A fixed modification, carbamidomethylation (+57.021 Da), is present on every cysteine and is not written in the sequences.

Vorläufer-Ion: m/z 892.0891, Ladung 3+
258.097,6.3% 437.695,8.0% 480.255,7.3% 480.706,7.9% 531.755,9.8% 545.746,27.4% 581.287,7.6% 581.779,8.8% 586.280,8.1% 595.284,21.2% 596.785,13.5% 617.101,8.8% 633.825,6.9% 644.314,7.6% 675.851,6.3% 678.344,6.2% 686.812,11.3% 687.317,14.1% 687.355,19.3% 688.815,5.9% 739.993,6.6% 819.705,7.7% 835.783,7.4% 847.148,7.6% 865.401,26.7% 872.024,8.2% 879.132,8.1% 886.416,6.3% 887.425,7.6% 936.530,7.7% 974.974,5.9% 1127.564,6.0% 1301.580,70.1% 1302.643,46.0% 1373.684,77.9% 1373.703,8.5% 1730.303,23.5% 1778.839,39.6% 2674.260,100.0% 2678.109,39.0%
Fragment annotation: 480.26: y_4 | 545.75: b_10^2 | 586.28: b_11-H2O^2 | 595.28: y_5 | 678.34: b_13-H2O^2 | 686.81: y_12^2 | 687.32: y_12^2 iso1 | 687.36: b_13^2 | 886.42: precursor-NH3^3 | 974.97: b_18^2 | 1301.58: y_11 | 1302.64: b_12 | 1373.68: b_13 | 2674.26: precursor
Assignment: ETAEHHQSGIVIAPSLDYMDAAYR
Posterior probability: 90%
PTMs: none | Elemental formula: C116H176N32O39S | Theoretical neutral mass: 2673.2493 Da | Precursor mass error: -1.4 ppm | Cleavages seen: 6 of 23 | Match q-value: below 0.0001 | Measured neutral mass: 2673.245 Da | Order not shown by the fragments: E1-I10, V11-I12, P14-Y18, A21-R24

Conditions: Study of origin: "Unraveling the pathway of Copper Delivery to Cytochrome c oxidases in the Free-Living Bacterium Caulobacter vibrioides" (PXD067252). The biological material was derived from Caulobacter vibrioides NA1000. The sample: strain: NA1000; material: whole cells. Digested with trypsin. Mass spectrometer used: timsTOF Pro.